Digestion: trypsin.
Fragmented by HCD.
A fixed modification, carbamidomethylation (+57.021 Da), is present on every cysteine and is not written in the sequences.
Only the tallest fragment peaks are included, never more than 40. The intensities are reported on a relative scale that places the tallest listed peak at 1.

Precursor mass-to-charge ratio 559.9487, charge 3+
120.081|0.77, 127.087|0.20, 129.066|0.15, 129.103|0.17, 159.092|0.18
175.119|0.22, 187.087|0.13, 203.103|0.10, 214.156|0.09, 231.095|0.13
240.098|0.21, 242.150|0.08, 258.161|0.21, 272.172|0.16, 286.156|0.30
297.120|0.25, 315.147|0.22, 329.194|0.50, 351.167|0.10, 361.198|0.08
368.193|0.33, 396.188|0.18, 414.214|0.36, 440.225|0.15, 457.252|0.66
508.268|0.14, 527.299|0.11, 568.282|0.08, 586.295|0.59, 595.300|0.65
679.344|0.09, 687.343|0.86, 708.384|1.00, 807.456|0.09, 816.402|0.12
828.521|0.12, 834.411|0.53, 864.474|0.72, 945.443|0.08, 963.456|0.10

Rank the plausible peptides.
1. VWQLSTEFTEQGPR (99%)

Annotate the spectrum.
687.343 -> y6, 120.081 -> imm. F, 457.252 -> y4, 586.295 -> y5, 834.411 -> y7, 329.194 -> y3, 414.214 -> b3, 286.156 -> b2, 175.119 -> y1, 315.147 -> WQ internal, 258.161 -> a2, 159.092 -> imm. W, 272.172 -> y2, 440.225 -> y4-17, 816.402 -> y7-18, 527.299 -> b4, 963.456 -> y8, 214.156 -> QL-28 internal, 242.150 -> QL internal, 945.443 -> y8-18, 568.282 -> y5-18